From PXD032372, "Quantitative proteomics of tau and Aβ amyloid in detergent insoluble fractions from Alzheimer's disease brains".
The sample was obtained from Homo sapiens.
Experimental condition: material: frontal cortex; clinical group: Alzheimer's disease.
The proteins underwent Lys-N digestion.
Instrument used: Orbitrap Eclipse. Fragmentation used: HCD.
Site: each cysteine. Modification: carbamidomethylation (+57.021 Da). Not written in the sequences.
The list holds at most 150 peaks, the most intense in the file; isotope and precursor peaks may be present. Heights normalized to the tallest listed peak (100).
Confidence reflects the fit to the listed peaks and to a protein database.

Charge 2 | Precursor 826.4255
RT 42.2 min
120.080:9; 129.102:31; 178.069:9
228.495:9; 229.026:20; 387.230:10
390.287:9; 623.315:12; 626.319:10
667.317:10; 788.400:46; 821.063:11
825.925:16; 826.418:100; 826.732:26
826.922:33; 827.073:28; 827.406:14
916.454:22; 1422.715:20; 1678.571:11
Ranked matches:
#1 KTTEYLQPNPAYRA (fairly high)
Modifications: none | Formula: C74H114N20O23 | Calculated monoisotopic mass: 1650.8366 Da | Protein: Endophilin-A3 (SH3GL3, Q99963) | Neutral mass: 1650.836 Da
What each peak is: 623.315 is b5 | 788.400 is y7 | 916.454 is y8 | 1422.715 is y12